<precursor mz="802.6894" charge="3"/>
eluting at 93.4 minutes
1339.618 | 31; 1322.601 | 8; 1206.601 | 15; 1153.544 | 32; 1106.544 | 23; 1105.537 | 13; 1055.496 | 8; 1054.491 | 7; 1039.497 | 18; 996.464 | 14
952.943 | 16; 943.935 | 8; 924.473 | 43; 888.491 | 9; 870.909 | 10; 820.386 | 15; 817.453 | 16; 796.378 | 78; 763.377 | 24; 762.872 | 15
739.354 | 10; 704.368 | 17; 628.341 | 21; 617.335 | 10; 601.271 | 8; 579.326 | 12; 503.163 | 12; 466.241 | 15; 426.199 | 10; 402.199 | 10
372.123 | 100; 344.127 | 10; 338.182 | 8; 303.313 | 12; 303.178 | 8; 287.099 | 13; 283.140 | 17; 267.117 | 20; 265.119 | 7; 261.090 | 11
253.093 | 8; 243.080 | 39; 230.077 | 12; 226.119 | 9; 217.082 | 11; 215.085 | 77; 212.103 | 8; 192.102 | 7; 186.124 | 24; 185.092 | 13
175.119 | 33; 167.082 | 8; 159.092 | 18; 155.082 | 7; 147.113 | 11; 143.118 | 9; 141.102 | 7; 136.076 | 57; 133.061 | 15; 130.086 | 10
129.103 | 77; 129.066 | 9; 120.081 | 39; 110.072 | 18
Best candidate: C[Pyro-carbamidomethyl]VEMYTDGKWNDKGC[Carbamidomethyl]LQYR
Chance of being right: 0.40
Other contenders: none
Assigned peaks:
  372.123 b3
  796.378 y6
  215.085 a2
  136.076 imm(Y)
  924.473 y7
  243.080 b2
  175.119 y1
  1153.544 y9
  1339.618 y10
  763.377 y12++ isotope
  186.124 int(GK)
  1039.497 y8
  159.092 imm(W)
  820.386 y13++
  466.241 y3
  762.872 y12++
  503.163 b4
  230.077 int(ND)
  579.326 y4
  261.090 int(EM)
  217.082 int(TD)
  739.354 y5
  402.199 int(TDGK)
  870.909 y14++
  344.127 a3
  1322.601 y10-NH3
  943.935 y15-NH3++
  338.182 y2
  265.119 int(YT)

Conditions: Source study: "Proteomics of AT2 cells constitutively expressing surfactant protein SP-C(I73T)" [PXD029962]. The sample was prepared from Mus musculus. Sample details: strain: C57BL/6J; material: isolated lung alveolar type 2 cells; genotype: Sftpc I73T knock-in with Emc3 deletion in AT2 cells (I73T/CreERT;Emc3 flox/flox). Cleaved with trypsin. Precursors were fragmented using HCD; instrument: Q Exactive HF.